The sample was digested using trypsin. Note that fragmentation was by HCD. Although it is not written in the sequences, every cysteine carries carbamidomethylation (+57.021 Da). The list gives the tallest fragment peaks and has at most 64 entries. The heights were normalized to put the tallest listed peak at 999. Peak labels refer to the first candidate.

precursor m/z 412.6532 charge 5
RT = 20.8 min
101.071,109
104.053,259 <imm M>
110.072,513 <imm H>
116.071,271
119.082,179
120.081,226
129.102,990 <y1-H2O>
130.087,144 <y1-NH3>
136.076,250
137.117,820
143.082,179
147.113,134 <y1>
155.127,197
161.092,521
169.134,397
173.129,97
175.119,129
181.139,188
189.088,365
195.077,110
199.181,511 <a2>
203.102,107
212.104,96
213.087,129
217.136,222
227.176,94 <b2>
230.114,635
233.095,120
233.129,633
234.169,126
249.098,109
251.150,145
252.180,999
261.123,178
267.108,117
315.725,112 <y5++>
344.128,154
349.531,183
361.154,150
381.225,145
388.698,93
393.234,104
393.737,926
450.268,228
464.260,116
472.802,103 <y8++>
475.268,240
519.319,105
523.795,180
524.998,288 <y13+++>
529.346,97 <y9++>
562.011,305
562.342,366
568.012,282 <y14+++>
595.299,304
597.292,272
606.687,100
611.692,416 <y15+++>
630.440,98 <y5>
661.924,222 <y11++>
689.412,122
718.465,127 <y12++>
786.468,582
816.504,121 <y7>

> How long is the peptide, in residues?
Its length is 17 residues.

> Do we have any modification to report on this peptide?
None.

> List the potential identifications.
ILMEHIHKLKADKARKK [very strong, 99%]

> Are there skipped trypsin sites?
5, after K8, K10, K13, R15 and K16.

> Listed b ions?
b2.